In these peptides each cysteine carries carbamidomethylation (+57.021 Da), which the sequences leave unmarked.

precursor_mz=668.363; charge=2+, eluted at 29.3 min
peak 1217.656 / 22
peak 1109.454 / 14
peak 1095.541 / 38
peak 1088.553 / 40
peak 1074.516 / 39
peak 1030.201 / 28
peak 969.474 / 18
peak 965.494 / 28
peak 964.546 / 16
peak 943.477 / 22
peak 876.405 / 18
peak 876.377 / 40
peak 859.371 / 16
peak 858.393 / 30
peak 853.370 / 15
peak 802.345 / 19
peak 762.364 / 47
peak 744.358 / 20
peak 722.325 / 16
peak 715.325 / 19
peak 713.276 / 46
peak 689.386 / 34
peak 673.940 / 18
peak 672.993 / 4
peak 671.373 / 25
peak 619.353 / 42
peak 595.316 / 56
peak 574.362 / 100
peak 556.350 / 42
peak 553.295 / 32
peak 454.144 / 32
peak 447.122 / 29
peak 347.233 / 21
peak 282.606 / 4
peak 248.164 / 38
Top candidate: KLEEFN(deam)NLVTK, probability 0.99
Mods: deamidation on N6 | Molecular formula: C60H98N14O20 | Calculated monoisotopic mass: 1334.7082 Da | Intensity explained: 50% | Cleavages seen: 7 of 10 | Taxon: Chlamydomonas reinhardtii | Neutral mass: 1334.711 Da | Order taken from the database: K1-E3, E4-F5
Ion assignments: 248.164 y2 | 347.233 y3 | 556.350 y5-H2O | 574.362 y5 | 595.316 b10++ | 671.373 y6-H2O | 689.386 y6 | 744.358 b6-H2O | 762.364 b6 | 858.393 b7-H2O | 859.371 b7-NH3 | 876.405 b7 | 965.494 y8 | 1088.553 b9

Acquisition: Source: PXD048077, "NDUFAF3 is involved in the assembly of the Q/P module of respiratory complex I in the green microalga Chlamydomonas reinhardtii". Species of origin: Chlamydomonas reinhardtii. The study asks how mitochondrial complex I, including the ferredoxin bridge and carbonic anhydrase domain, is assembled in Chlamydomonas reinhardtii, focusing on the assembly factor NDUFAF3. Mitochondria from a strain with C-terminally 3xFLAG-tagged NDUFAF3 were used for anti-FLAG immunoprecipitations, compared with wild-type mitochondria. Protein G immunoprecipitations with or without TYKY antibodies were also run, and interacting proteins were identified by mass spectrometry. Conditions of this sample: material: purified mitochondria; extract: immunoprecipitation eluate. Proteolytic enzyme: trypsin. Instrument: Q Exactive.